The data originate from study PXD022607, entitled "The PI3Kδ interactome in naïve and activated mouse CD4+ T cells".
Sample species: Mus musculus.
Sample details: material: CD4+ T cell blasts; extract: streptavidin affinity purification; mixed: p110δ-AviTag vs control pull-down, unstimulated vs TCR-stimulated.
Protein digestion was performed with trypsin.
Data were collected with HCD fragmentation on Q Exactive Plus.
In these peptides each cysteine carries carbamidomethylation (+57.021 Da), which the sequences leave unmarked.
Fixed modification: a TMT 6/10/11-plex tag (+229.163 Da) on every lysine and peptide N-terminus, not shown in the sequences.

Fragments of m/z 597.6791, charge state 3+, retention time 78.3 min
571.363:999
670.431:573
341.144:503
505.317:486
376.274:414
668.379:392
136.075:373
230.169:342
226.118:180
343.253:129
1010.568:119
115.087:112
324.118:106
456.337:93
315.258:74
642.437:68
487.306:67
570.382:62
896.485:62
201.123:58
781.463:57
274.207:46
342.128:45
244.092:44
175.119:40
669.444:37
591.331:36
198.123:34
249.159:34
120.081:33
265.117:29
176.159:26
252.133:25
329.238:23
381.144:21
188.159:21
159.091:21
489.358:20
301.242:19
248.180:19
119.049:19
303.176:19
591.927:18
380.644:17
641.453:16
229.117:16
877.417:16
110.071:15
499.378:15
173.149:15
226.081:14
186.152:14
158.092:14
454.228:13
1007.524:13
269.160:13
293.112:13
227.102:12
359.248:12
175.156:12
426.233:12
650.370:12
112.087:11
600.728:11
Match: ILN(+0.98)VPQDLYEK
Match probability: 99%
Lower-ranked matches: none
PTMs: deamidation on N3
Monoisotopic mass: 1790.0231 Da
Share of listed intensity explained: 84%
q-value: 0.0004
Protein: Acetyl-CoA carboxylase 1 (Acaca, Q5SWU9)
Location: 277-287
Residues whose order the peaks leave open: P5-Q6
Matched peaks: 571.363 b(3), 670.431 b(4), 341.144 PQD internal, 505.317 y(2), 376.274 y(1), 668.379 y(3), 136.075 imm Y, 230.169 tag ion, 226.118 PQ internal, 343.253 b(1), 1010.568 b(7), 456.337 b(2), 315.258 a(1), 642.437 a(4), 487.306 y(2)-H2O, 896.485 y(5), 201.123 LN(+0.98)-CO internal, 781.463 y(4), 244.092 QD internal, 198.123 PQ-CO internal, 265.117 YE-CO internal, 229.117 LN(+0.98) internal, 454.228 PQDL internal, 1007.524 y(6)-NH3, 293.112 YE internal, 359.248 y(1)-NH3, 650.370 y(3)-H2O